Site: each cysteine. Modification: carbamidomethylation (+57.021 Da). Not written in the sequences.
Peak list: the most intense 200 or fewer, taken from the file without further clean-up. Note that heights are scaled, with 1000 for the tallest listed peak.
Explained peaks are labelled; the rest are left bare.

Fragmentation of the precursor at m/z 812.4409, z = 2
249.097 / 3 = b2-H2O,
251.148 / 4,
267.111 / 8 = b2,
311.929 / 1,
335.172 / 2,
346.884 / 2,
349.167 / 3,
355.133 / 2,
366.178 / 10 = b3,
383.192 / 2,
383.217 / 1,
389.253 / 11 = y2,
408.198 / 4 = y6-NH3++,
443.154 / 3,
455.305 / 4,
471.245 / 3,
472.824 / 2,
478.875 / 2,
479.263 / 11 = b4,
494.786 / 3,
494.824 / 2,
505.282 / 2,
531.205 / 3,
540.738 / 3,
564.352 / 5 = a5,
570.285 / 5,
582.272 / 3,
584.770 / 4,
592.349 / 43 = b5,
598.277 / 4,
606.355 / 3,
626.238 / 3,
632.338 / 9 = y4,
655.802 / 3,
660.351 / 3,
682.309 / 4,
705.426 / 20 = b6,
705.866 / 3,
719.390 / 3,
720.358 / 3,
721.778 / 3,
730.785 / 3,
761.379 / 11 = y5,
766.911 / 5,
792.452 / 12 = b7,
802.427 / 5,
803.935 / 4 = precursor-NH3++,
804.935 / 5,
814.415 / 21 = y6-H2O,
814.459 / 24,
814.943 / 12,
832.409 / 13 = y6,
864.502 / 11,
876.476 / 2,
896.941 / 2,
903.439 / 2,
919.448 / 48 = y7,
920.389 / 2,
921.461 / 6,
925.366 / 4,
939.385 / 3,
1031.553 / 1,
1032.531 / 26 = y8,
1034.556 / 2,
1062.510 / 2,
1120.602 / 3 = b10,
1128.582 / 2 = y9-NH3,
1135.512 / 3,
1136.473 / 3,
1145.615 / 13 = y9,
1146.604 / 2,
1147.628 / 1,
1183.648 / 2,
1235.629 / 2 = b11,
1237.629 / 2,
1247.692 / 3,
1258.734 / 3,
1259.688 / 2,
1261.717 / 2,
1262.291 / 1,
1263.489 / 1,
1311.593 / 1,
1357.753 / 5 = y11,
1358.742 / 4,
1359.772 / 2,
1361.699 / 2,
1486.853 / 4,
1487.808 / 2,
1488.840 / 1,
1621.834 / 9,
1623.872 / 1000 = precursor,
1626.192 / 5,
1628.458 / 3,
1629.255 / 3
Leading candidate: HEVLLISAEQDK[+86.0368]R
Chance of being right: 90%
Formula: C70H118N20O24; Monoisotopic mass: 1622.8628 Da; Error: +2.7 ppm; Intensity explained: 84%; Bonds covered: 10 of 12; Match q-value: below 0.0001; Protein match: Vigilin (Hdlbp, Q8VDJ3); Protein positions: 210-222; Neutral mass: 1622.867 Da; Order not shown by the fragments: H1-E2, K12-R13

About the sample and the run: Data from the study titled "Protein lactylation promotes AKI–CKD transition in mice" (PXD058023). The sample analysed here came from Mus musculus. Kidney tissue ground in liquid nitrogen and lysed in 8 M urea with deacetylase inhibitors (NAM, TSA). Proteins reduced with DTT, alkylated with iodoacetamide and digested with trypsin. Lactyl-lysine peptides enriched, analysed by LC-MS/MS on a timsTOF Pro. Recorded for this sample: material: kidney. Digest: trypsin. The instrument was timsTOF Pro. Peaks come from MaxQuant's processed lists, in which most multiply charged fragments are given as 1+.